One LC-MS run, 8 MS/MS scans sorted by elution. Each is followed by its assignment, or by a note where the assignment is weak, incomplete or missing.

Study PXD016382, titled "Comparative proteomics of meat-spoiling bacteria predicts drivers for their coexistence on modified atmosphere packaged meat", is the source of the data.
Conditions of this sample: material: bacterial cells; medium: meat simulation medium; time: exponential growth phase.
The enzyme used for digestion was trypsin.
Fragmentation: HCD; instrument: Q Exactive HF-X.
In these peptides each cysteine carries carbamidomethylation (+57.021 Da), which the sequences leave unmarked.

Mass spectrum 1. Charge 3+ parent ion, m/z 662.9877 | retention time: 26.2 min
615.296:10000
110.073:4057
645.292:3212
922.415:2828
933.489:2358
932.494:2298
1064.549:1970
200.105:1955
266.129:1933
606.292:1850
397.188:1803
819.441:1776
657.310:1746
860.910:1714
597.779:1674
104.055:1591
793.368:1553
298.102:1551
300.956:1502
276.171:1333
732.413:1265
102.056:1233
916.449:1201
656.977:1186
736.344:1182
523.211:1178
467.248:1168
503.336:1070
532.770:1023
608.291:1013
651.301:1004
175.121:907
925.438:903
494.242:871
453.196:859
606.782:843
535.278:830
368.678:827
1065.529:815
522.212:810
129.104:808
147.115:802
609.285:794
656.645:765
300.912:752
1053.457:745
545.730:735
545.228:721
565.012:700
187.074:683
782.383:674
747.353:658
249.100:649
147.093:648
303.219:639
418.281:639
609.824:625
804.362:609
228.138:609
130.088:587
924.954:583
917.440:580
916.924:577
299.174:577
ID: HQLDNQGEMNSNDSIRK as its M+1 isotope
Probability: 0.99
Lower-ranked matches: none found
PTMs: none; Elemental formula: C78H128N28O31S; Bond coverage: 14 of 16; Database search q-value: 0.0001; Protein's organism: Carnobacterium maltaromaticum
Peak labels: immonium E (102.06), immonium M (104.06), immonium H (110.07), y1-H2O (129.10), y1-NH3 (130.09), y1 (147.12), GE internal (187.07), b2-NH3 (249.10), b2 (266.13), y2 (303.22), b6++ (368.68), b7++ (397.19), b8-NH3++ (453.20), y8++ (467.25), b4 (494.24), y4 (503.34), y9++ (532.77), b5 (608.29), parent-H2O+++ (656.65), parent-NH3+++ (656.98), parent-NH3+++ 13C (657.31), y6 (732.41), b6 (736.34), b7 (793.37), y14++ (804.36), y7 (819.44), y15++ (860.91), y8-NH3 (916.45), b8 (922.42), y16++ (924.95), y8 (933.49), b9 (1053.46)

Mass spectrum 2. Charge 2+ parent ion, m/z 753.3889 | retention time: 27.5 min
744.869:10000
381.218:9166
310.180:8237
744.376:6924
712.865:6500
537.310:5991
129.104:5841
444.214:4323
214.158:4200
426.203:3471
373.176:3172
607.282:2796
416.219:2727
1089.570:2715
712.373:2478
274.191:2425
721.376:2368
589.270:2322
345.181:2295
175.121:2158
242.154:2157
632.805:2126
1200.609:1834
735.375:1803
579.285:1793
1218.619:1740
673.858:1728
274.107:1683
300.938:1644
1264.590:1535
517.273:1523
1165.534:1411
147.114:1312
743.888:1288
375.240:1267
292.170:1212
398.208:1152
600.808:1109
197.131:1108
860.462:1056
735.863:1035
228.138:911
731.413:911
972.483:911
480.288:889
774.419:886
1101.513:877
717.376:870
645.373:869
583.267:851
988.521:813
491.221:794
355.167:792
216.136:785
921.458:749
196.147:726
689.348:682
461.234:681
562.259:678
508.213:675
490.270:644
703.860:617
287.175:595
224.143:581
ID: ASKETQEQIDTVR as its M+1 isotope
Probability: 0.90
Lower-ranked matches: none found
PTMs: none; Elemental formula: C61H105N19O25; Bond coverage: 11 of 12; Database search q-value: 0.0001; Protein's organism: Carnobacterium maltaromaticum
Peak labels: y1 (175.12), y2 (274.19), b3 (287.18), SKE internal (345.18), y3 (375.24), b4-H2O (398.21), b4 (416.22), y4 (490.27), b5 (517.27), y10-H2O++ (600.81), y11++ (673.86), y12++ (717.38), y6 (731.41), parent-H2O++ (743.89), parent-NH3++ (744.38), y7 (860.46), y8 (988.52), y9 (1089.57), y10-H2O (1200.61), y10 (1218.62)

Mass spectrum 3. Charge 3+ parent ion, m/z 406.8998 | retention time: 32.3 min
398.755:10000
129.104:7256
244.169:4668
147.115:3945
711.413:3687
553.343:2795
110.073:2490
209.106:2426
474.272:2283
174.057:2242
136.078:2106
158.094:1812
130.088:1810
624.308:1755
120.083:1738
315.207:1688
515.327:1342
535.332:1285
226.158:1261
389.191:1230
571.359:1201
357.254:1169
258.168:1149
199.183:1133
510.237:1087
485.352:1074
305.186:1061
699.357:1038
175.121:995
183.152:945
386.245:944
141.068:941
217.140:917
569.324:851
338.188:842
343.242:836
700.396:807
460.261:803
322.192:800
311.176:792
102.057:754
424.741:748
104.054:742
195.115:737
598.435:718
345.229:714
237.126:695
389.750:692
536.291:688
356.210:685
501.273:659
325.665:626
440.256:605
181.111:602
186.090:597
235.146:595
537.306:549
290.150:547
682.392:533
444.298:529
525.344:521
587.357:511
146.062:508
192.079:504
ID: NALAHPLDAPAK as its M+1 isotope
Probability: 0.95
Lower-ranked matches: none found
PTMs: none; Elemental formula: C54H88N16O16; Bond coverage: 8 of 11; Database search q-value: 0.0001; Protein's organism: Carnobacterium maltaromaticum
Peak labels: immonium H (110.07), y1-H2O (129.10), y1-NH3 (130.09), y1 (147.12), a2 (158.09), b2 (186.09), y3 (315.21), LAH internal (322.19), y7++ (356.21), y4 (386.25), y8++ (424.74), y9++ (460.26), y5 (501.27), b11++ (536.29), y7 (711.41)

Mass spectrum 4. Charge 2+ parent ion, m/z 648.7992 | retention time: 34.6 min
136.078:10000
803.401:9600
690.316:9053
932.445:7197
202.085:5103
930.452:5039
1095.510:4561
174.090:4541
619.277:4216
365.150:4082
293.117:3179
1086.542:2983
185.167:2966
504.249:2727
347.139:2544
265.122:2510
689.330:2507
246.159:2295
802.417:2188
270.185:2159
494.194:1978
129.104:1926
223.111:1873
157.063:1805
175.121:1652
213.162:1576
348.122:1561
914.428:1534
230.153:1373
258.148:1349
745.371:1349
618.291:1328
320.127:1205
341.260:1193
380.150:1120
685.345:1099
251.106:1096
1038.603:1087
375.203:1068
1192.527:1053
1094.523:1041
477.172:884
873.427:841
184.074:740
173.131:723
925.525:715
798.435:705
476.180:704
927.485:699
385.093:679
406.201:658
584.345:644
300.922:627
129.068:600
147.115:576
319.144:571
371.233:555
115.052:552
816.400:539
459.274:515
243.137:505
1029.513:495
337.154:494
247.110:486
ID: NSYELAN[Deamidated]EEAR
Probability: 0.98
Lower-ranked matches: none found
PTMs: deamidation on N7; Elemental formula: C53H81N15O23; Bond coverage: 9 of 10; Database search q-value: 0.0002; Protein's organism: Carnobacterium maltaromaticum
Peak labels: immonium Y (136.08), a2 (174.09), y1 (175.12), b2-H2O (184.07), b2 (202.09), SY-CO internal (223.11), EL internal (243.14), y2 (246.16), SY internal (251.11), YE-CO internal (265.12), YE internal (293.12), a3 (337.15), b3-H2O (347.14), b3-NH3 (348.12), b3 (365.15), y3 (375.20), SYE internal (380.15), YEL internal (406.20), b4-H2O (476.18), b4-NH3 (477.17), b4 (494.19), y4 (504.25), y5 (619.28), y6 (690.32), y7 (803.40), y8-H2O (914.43), y8 (932.45), y9 (1095.51)

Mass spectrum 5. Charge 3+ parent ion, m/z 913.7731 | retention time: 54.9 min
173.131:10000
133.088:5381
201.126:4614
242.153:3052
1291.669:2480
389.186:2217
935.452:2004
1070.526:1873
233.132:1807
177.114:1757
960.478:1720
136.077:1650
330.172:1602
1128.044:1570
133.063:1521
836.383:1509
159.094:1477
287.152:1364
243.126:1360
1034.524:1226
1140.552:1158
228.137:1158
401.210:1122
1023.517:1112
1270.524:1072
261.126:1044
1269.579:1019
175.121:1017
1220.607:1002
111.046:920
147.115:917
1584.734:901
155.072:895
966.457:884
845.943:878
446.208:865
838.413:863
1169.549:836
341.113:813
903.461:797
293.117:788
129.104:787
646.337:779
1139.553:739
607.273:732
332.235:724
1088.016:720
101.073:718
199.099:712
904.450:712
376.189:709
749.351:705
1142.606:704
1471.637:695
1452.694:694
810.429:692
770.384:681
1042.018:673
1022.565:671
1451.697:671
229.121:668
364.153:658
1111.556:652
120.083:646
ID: SIEAYEITESYCPGDFDLSIDGKK as its M+2 isotope
Probability: 0.90
Lower-ranked matches: none found
PTMs: only the fixed ones; Elemental formula: C120H181N27O44S; Bond coverage: 9 of 23; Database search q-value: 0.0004; Protein's organism: Carnobacterium maltaromaticum
Peak labels: immonium F (120.08), y1-H2O (129.10), immonium Y (136.08), y1 (147.12), a2 (173.13), b2 (201.13), b3 (330.17), y3 (332.24), EAY internal (364.15), b4 (401.21), y12++ (646.34), y17++ (966.46), y9 (1022.57), y12 (1291.67), y13 (1451.70), y13 13C (1452.69)

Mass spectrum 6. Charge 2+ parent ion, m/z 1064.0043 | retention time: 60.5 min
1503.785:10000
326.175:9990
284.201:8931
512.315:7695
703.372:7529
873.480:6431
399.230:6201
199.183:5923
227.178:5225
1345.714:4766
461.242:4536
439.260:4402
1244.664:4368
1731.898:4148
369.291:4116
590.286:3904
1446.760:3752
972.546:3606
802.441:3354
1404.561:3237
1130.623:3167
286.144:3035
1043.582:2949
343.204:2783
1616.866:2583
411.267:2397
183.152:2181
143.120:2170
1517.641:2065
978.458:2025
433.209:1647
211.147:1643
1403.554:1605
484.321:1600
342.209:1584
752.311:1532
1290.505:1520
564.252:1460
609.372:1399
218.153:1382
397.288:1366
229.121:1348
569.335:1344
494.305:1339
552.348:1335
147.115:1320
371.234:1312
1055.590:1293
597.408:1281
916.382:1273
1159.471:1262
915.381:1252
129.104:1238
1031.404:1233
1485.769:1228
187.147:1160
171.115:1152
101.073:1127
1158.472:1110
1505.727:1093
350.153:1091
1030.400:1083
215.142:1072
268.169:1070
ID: GIPLDIINMQ[Deamidated]DYGMMNGDK as its M+1 isotope
Probability: 0.70
Lower-ranked matches: GIPLDIIN[Deamidated]MQDYGMMNGDK as its M+1 isotope (prob. 0.15)
Protein's organism: Carnobacterium maltaromaticum
Peak labels (top candidate): y1-H2O (129.10), a2 (143.12), y1 (147.12), b2 (171.12), b3 (268.17), y4 (433.21), y5 (564.25), b6 (609.37), y7 (752.31), y8 (915.38), y8 13C (916.38), y11 (1290.51)

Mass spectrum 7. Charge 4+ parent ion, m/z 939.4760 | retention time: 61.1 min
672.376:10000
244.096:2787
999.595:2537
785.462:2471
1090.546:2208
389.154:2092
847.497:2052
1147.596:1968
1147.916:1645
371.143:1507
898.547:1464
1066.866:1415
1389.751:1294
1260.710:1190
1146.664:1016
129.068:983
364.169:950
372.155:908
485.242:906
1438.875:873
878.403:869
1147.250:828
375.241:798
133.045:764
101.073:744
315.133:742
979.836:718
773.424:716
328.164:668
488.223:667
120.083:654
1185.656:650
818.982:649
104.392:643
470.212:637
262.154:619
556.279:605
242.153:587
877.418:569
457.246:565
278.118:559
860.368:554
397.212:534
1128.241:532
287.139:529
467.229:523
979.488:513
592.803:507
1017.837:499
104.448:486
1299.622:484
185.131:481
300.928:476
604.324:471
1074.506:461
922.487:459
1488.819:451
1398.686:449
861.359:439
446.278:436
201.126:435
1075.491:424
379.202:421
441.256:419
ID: GADAGLAFDGDGDRVIAVDELGQIVDGDKIMYICGK as its M+1 isotope
Probability: 0.90
Lower-ranked matches: none found
PTMs: only the fixed ones; Elemental formula: C161H257N43O56S2; Bond coverage: 11 of 35; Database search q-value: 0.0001; Protein's organism: Carnobacterium maltaromaticum
Peak labels: a2 (101.07), immonium F (120.08), b2 (129.07), immonium C(cam) (133.05), AGL internal (242.15), b3 (244.10), a4 (287.14), b4 (315.13), y3 (364.17), b5 (372.16), a6 (457.25), b6-H2O (467.23), b6 (485.24), b7 (556.28), y10++ (592.80), y28+++ (1017.84), y29+++ (1066.87), y30+++ (1090.55), y31+++ (1128.24), y32+++ (1147.25), y11 (1299.62), y12 (1398.69)

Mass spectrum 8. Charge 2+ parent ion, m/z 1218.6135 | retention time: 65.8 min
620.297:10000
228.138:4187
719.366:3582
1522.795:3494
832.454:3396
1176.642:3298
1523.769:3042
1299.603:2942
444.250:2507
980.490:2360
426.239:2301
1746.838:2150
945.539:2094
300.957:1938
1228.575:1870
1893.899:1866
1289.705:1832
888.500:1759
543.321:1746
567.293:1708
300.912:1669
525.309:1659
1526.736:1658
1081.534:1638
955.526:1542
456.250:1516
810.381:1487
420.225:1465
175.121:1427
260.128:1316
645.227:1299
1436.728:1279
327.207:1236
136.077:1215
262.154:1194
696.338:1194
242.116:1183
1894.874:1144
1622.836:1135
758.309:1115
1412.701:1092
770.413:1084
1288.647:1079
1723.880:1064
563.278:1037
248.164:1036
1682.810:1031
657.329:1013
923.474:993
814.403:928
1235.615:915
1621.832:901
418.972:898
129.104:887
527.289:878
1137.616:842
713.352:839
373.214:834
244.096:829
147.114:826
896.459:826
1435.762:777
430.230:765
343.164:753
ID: TSALAVFGYNLAM[Oxidation]TGLNEFSASR
Probability: 0.99
Lower-ranked matches: none found
PTMs: oxidation on M13; Elemental formula: C107H166N28O35S; Bond coverage: 18 of 22; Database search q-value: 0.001; Protein's organism: Carnobacterium maltaromaticum
Peak labels: immonium Y (136.08), y1 (175.12), b3-H2O (242.12), b3 (260.13), y2 (262.15), b4 (373.21), y4 (420.23), b5-H2O (426.24), b5 (444.25), b6-H2O (525.31), b6 (543.32), y5 (567.29), y6 (696.34), y7 (810.38), y8 (923.47), y9 (980.49), y10 (1081.53), b11 (1137.62), y11 (1228.58), y12-CH4SO (1235.62), y12 (1299.60), y13 (1412.70), y14 (1526.74), b17-NH3 (1723.88), y16 (1746.84), y17 (1893.90)